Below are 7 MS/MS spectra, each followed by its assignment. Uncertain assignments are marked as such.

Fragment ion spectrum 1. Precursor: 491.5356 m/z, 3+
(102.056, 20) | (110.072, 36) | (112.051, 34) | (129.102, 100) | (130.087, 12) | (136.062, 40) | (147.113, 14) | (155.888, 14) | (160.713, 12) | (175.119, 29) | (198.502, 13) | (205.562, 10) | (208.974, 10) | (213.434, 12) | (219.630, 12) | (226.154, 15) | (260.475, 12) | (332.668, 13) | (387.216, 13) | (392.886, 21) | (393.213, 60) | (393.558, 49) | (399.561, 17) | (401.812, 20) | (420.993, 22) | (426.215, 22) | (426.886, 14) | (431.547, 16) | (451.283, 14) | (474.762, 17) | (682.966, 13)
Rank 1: none found

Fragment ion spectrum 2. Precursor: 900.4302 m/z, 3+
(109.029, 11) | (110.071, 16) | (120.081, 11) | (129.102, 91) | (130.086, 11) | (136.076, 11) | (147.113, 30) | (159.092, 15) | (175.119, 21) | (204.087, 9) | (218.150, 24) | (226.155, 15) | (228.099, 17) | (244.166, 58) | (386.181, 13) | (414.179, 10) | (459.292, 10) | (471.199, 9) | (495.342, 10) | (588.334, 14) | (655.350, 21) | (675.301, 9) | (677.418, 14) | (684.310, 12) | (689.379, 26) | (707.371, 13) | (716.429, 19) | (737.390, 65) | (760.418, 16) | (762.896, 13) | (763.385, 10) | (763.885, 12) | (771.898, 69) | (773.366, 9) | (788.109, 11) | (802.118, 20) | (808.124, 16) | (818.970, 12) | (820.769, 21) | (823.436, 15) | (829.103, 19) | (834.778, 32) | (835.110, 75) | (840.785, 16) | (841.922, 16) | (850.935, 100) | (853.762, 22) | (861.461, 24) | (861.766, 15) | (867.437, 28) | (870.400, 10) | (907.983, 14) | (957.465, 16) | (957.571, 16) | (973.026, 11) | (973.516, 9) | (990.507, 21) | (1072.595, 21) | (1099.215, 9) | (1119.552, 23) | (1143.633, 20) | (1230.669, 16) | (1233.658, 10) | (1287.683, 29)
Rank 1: unassigned

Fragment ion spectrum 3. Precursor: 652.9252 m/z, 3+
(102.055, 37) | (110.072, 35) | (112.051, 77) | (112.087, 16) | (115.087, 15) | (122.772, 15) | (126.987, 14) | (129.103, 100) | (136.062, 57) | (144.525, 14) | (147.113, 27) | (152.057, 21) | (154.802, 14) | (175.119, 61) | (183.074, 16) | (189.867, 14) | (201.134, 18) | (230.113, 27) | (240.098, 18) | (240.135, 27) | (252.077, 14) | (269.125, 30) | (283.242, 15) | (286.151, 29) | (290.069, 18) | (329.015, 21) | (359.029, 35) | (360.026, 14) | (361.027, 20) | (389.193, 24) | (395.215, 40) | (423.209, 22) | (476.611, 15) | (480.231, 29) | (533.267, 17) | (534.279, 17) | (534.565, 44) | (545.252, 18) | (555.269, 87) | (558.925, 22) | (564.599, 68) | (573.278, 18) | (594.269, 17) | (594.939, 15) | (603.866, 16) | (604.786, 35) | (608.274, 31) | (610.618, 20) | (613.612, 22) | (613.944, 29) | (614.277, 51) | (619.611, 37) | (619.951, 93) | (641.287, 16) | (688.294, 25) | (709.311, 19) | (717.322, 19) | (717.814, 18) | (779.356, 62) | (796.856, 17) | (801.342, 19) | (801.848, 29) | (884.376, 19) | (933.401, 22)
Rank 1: not identified

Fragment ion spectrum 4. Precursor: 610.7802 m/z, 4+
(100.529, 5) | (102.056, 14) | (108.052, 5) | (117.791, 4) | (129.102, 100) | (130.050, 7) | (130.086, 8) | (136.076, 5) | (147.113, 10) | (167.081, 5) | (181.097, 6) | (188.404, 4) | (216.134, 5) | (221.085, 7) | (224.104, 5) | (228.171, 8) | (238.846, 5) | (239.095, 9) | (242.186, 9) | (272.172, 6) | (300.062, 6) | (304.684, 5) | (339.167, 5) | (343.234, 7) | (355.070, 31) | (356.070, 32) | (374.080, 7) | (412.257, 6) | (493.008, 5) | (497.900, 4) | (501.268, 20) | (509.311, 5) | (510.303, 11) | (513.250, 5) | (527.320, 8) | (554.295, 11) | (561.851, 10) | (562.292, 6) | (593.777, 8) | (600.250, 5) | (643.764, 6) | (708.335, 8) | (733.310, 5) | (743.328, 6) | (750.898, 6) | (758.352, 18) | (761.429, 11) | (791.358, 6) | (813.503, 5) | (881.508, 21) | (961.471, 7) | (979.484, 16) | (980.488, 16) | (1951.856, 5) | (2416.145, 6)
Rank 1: no peptide assigned

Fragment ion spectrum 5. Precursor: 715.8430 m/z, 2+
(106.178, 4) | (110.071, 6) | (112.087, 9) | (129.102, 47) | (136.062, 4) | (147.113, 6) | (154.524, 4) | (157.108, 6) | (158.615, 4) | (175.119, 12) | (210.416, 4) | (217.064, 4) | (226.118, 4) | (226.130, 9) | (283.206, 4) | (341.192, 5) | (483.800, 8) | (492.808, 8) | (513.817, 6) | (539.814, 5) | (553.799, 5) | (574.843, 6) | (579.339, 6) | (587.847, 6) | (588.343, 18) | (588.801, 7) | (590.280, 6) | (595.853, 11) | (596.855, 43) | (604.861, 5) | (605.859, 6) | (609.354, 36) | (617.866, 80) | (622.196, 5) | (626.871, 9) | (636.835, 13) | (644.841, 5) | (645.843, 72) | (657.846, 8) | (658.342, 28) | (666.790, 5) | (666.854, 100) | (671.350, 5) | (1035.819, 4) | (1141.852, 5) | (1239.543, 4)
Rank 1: unidentified

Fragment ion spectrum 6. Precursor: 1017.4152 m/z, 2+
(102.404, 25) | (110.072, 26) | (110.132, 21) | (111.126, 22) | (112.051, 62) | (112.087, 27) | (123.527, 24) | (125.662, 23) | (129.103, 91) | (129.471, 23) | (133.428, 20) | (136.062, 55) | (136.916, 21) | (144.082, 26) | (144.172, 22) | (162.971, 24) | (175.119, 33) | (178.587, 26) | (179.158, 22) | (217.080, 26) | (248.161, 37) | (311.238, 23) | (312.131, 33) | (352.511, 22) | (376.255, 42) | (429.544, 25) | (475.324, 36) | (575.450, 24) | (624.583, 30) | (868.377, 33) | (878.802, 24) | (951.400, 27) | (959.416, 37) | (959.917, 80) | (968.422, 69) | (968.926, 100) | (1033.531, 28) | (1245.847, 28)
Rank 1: unknown

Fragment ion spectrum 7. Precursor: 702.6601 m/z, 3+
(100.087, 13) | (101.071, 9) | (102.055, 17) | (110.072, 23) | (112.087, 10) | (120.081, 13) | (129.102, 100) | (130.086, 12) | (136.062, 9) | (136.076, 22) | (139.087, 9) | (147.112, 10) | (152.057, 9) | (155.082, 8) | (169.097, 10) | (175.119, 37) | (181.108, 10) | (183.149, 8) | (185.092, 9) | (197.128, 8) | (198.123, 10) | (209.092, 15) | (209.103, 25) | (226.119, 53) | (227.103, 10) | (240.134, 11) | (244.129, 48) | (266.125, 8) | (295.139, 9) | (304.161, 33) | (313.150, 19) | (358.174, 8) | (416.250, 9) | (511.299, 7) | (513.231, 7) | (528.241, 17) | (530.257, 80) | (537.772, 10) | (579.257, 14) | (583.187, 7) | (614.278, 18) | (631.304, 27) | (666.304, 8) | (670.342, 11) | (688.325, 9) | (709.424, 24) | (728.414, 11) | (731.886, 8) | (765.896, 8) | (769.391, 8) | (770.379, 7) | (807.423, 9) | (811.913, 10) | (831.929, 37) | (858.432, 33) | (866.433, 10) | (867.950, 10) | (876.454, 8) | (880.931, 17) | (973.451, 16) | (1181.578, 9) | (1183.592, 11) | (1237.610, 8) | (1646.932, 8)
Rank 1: unidentified

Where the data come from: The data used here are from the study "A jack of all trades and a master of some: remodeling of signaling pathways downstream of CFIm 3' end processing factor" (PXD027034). The biological source of the sample is Homo sapiens. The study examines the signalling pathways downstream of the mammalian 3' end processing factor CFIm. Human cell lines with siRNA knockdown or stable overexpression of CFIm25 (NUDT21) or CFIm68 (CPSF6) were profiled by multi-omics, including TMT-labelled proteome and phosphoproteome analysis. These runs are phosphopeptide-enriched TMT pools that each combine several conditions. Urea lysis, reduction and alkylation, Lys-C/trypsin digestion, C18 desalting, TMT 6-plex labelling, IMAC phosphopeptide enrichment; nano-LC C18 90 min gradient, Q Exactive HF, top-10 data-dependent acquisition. Data were collected on Q Exactive HF.